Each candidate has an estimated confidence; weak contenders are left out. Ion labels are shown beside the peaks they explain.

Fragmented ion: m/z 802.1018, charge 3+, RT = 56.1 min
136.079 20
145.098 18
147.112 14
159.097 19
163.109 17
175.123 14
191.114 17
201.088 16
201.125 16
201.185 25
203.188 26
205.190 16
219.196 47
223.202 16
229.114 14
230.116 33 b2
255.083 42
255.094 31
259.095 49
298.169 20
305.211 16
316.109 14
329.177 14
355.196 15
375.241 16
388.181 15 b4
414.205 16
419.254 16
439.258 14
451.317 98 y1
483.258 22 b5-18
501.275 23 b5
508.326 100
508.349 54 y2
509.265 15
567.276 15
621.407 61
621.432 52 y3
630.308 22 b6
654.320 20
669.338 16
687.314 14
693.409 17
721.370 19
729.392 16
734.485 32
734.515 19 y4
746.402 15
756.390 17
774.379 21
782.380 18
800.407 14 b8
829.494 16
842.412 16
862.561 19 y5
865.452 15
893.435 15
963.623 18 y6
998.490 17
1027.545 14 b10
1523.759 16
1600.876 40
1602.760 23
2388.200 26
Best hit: TQTGIEGLNIAEDVTQLIGK[+304.2054]
Reliability: confident, 99%
Other candidates: none in contention
PTMs: an iTRAQ 8-plex tag on K20; Molecular formula: C97[13C]7H178N27[15N]O36; Error: -13.6 ppm; Share of listed intensity explained: 26%; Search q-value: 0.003; Source protein: Cysteine synthase (Ahy_A03g011429, A0A445DQT8); Location: 82-101; Precursor neutral mass: 2403.284 Da; Residues whose order the peaks leave open: T1-Q2, T3-G4, G7-L8, N9-I10, A11-V14

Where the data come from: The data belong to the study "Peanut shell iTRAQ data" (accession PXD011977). Source species: Arachis hypogaea. The sample: run type: fraction series; material: shell; extract: high-pH reversed-phase peptide fraction; itraq channels: mixed treatment conditions. The protease used was trypsin. Acquired on TripleTOF 5600.